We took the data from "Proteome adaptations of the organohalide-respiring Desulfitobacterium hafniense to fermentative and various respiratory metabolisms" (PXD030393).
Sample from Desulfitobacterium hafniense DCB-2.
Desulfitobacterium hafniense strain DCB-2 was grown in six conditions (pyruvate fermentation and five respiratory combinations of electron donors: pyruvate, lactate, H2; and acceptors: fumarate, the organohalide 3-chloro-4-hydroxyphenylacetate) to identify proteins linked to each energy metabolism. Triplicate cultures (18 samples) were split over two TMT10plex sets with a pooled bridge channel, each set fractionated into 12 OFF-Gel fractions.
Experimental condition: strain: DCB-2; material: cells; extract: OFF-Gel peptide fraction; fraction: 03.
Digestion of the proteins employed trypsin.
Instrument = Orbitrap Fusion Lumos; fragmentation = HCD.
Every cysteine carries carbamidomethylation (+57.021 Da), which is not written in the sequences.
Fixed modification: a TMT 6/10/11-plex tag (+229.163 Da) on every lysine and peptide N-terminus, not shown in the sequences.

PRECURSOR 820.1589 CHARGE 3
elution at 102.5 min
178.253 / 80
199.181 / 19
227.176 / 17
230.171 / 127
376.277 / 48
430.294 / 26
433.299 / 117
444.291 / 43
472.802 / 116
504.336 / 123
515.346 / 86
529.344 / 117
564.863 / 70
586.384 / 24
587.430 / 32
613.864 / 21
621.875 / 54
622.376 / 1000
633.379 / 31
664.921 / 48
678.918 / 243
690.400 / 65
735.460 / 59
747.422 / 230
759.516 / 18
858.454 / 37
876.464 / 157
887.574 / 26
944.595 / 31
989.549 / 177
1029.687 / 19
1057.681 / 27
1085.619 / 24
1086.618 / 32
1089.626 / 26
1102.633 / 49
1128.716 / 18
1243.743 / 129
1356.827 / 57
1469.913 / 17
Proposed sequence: KATQGLADLILEGGEAGK
Reliability: 99%
Mass error: +5.6 ppm | Cleavages seen: 16 of 17 | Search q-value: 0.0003 | Organism: Desulfitobacterium hafniense | Precursor neutral mass: 2457.455 Da
Assigned peaks:
178.253 / 80 = unassigned
199.181 / 19 = int(LI-CO)
227.176 / 17 = int(LI)
230.171 / 127 = cleaved tag
376.277 / 48 = y1
430.294 / 26 = unassigned
433.299 / 117 = y2
444.291 / 43 = b4++
472.802 / 116 = b5++
504.336 / 123 = y3
515.346 / 86 = unassigned
529.344 / 117 = b6++
564.863 / 70 = b7++
586.384 / 24 = unassigned
587.430 / 32 = b1
613.864 / 21 = b8-NH3++
621.875 / 54 = unassigned
622.376 / 1000 = b8++
633.379 / 31 = y4
664.921 / 48 = unassigned
678.918 / 243 = b9++
690.400 / 65 = y5
735.460 / 59 = b10++
747.422 / 230 = y6
759.516 / 18 = b3
858.454 / 37 = y7-H2O
876.464 / 157 = y7
887.574 / 26 = b4
944.595 / 31 = b5
989.549 / 177 = y8
1029.687 / 19 = a6
1057.681 / 27 = b6
1085.619 / 24 = unassigned
1086.618 / 32 = unassigned
1089.626 / 26 = unassigned
1102.633 / 49 = y9
1128.716 / 18 = b7
1243.743 / 129 = b8
1356.827 / 57 = b9
1469.913 / 17 = b10